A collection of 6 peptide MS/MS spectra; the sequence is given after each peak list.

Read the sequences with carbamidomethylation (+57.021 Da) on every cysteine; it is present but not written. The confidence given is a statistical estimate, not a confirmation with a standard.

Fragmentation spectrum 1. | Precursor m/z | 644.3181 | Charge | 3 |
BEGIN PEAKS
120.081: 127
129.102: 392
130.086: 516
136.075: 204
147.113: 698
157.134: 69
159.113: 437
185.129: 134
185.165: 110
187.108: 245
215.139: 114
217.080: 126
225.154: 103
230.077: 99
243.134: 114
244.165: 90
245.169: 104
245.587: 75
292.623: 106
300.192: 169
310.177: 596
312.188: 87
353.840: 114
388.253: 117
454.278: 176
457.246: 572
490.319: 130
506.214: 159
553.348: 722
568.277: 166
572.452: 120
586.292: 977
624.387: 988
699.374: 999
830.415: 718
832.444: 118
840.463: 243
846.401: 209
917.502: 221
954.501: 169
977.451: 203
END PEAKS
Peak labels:
120.081  immonium F
129.102  y1-H2O
130.086  y1-NH3
136.075  immonium Y
147.113  y1
159.113  int SV-CO
187.108  int SV
215.139  int LE-CO
230.077  int DN
243.134  int LE
300.192  int LSV
310.177  y2
454.278  b4
457.246  y3
506.214  int NM[Oxidation]ML
553.348  b5
568.277  y4-H2O
586.292  y4
624.387  b6
699.374  y5
830.415  y6
840.463  b8
954.501  b9
977.451  y7
Peptide: RPLSVATDNM[Oxidation]MLEFYK (85%); RPLSVATDNMM[Oxidation]LEFYK (15%)
Localization is not certain.
Stretches of unproven order: R1-S4, T7-D8

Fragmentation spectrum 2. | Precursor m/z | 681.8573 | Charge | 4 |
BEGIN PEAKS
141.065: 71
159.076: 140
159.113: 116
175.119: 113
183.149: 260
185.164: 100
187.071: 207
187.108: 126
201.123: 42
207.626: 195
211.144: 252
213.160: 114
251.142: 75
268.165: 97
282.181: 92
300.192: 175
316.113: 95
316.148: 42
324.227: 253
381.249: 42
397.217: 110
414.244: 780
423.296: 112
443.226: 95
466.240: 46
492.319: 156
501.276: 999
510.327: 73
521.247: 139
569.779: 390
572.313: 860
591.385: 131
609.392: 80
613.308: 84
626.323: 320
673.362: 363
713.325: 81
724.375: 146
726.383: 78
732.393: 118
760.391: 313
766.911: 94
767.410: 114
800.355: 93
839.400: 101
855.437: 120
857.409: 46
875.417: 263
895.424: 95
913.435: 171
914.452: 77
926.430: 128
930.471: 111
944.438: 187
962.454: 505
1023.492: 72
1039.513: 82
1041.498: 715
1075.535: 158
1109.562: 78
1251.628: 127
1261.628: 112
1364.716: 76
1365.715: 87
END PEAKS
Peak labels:
159.076  a2
159.113  int VS-CO
175.119  y1
183.149  int PL-CO
185.164  int LV-CO
187.071  b2
187.108  int VS
201.123  int SL
207.626  y4^2
211.144  int PL
213.160  int LV
251.142  y5^2
282.181  int LVS-H2O
300.192  int LVS
316.113  b3
316.148  int LSD
324.227  int PLL
397.217  y4-NH3
414.244  y4
423.296  int PLLV
466.240  int HSLQ
501.276  y5
510.327  int PLLVS
521.247  b9^2
569.779  b10^2
572.313  y6
609.392  int PLLVSV
626.323  b11^2
673.362  y7
713.325  b6
732.393  b13^2
760.391  y8
766.911  b14-H2O^2
767.410  b14-H2O^2+i
800.355  b7
857.409  y9-H2O
875.417  y9
895.424  b8-H2O
913.435  b8
944.438  y10-H2O
962.454  y10
1023.492  b9-H2O
1041.498  b9
1075.535  y11
1251.628  b11
1261.628  y13
1364.716  b12
1365.715  b12+i
Peptide: GEELFHSLQPLLVSVLSDSTASPAAR (99%)
Stretches of unproven order: G1-E2, L4-H6, S14-V15, P23-A25

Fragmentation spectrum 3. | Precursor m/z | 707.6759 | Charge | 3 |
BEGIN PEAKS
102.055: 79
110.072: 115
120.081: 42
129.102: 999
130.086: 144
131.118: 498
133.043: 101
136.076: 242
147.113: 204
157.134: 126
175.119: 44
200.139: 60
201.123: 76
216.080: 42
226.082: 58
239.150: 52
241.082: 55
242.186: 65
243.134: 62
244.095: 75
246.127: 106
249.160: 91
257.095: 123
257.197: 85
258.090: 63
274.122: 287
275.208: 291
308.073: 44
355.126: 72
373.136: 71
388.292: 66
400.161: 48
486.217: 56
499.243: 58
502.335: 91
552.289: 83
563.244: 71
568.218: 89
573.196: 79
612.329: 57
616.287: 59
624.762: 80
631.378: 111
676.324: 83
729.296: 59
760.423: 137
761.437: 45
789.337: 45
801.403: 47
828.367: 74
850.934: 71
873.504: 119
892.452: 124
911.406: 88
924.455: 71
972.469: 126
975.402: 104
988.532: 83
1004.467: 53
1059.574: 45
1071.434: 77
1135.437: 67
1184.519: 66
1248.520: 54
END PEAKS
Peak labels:
102.055  immonium E
129.102  y1-H2O
130.086  y1-NH3
133.043  immonium C(cam)
147.113  y1
246.127  a2
257.197  y2-H2O
274.122  b2
275.208  y2
355.126  int EEN-H2O
373.136  int EEN
388.292  y3
486.217  int LEEN
502.335  y4
563.244  int CM[Oxidation]VR
573.196  int PCEAD
612.329  b5-CH4SO
624.762  b10^2
631.378  y5
676.324  b5
760.423  y6
801.403  y13^2
850.934  y14^2
873.504  y7
892.452  y15-CH4SO^2
924.455  y15^2
972.469  y16-CH4SO^2
988.532  y8
1004.467  y16^2
1059.574  y9
1184.519  b10-CH4SO
1248.520  b10
Peptide: LCM[Oxidation]VRPCEADLEENIKK (99%)
Stretches of unproven order: P6-E8

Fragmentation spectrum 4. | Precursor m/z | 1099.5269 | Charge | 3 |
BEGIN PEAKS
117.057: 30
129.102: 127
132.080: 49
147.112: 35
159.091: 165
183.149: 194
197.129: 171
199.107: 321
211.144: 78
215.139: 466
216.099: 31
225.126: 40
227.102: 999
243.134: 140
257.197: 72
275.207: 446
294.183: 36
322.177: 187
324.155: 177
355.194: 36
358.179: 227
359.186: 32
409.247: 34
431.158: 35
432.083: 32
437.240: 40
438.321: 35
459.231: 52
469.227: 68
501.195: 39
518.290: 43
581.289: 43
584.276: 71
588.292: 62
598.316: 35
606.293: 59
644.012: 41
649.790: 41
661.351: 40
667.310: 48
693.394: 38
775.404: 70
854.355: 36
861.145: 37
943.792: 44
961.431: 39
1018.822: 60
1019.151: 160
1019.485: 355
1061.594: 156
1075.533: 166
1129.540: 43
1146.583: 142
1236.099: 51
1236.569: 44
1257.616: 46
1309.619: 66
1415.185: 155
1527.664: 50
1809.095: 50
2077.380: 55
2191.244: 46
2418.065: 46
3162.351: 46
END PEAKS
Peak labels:
129.102  y1-H2O
147.112  y1
159.091  immonium W
215.139  a2
225.126  b2-H2O
243.134  b2
257.197  y2-H2O
275.207  y2
322.177  b3-H2O
324.155  int PEP
358.179  int PLM[Oxidation]
431.158  int DEW
437.240  int LPEP
469.227  b4
501.195  int QEQD
518.290  y4
584.276  int PEPLM[Oxidation]
606.293  int PLM[Oxidation]TF
661.351  b6-H2O
775.404  y6
1018.822  y25^3
1019.151  y25^3+i
1019.485  y25^3+2i
1075.533  y9
1129.540  y10-NH3
1146.583  y10
1236.099  y20^2
1257.616  y11-NH3
1309.619  y21^2
Peptide: ELPEPLM[Oxidation]TFELYDEWIQASNVQEQDKK (90%)
Stretches of unproven order: E1-L2, P3-E4, P5-L6, T8-Q17, S19-V21, Q22-E23, Q24-D25

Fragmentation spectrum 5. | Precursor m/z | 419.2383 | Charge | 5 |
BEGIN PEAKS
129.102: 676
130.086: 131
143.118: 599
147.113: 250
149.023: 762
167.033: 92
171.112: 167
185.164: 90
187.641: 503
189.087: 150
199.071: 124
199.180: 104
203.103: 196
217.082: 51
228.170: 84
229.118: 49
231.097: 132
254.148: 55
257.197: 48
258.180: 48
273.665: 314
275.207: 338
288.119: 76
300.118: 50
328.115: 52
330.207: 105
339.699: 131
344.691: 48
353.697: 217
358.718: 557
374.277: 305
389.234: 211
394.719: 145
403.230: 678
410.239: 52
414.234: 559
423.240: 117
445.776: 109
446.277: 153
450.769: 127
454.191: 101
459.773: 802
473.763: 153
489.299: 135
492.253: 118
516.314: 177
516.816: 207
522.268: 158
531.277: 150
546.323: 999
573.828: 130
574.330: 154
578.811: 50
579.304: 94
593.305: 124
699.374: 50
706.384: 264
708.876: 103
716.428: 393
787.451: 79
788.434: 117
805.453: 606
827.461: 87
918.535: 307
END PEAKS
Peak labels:
129.102  y1-H2O
130.086  y1-NH3
143.118  int GL-CO
147.113  y1
171.112  int GL
187.641  y3^2
189.087  int DT-CO
199.071  int DT-H2O
203.103  int TE-CO
217.082  int DT
228.170  int VK
229.118  int LD
231.097  int TE
257.197  y2-H2O
258.180  y2-NH3
273.665  y5^2
275.207  y2
288.119  int TEG
330.207  y6^2
344.691  b6-H2O^2
353.697  b6^2
358.718  y7^2
374.277  y3
394.719  b7-NH3^2
403.230  b7^2
414.234  y8-H2O^2
423.240  y8^2
450.769  b8-H2O^2
459.773  b8^2
473.763  y9^2
489.299  y4
492.253  b4
516.314  b9^2
516.816  b9^2+i
522.268  y10-H2O^2
531.277  y10^2
546.323  y5
573.828  b10^2
574.330  b10^2+i
578.811  y11-H2O^2
579.304  y11-NH3^2
593.305  b5
706.384  b6
708.876  b13-NH3^2
716.428  y7
787.451  b7-H2O
788.434  b7-NH3
805.453  b7
827.461  y8-H2O
918.535  b8
Peptide: KPEHTLVLLDTEGLGDVKK (99%)
Stretches of unproven order: K1-H4

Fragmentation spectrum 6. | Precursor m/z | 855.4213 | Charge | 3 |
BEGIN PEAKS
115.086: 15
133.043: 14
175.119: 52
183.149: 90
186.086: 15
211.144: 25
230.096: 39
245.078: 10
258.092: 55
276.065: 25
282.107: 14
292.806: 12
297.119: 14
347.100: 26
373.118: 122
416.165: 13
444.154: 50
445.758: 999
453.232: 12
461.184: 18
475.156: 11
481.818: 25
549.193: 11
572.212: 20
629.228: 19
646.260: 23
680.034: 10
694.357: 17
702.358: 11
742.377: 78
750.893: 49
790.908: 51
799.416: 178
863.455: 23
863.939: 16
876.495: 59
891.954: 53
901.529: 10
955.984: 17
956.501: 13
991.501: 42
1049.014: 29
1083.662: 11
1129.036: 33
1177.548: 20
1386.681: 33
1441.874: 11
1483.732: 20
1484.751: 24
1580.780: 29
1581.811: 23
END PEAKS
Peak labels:
133.043  immonium C(cam)
175.119  y1
183.149  a2
211.144  b2
347.100  int CDA
373.118  int PCD
444.154  int PCDA
475.156  int CDAQ
572.212  int PCDAQ
702.358  y12^2
742.377  y13-NH3^2
750.893  y13^2
790.908  y14-NH3^2
799.416  y14^2
863.455  y15^2
876.495  y8
891.954  y16^2
955.984  y17^2
991.501  y18^2
1049.014  y19^2
1129.036  y20^2
1177.548  y21^2
1386.681  y12-NH3
1483.732  y13-NH3
1580.780  y14-NH3
Peptide: PLPCDAQGQPPPCNRPGFVTVTR (99%)
Stretches of unproven order: P1-L2, P12-R15, P16-T22

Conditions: Origin (species): Homo sapiens. The peptides come from proteins digested with trypsin. Fragmented using HCD.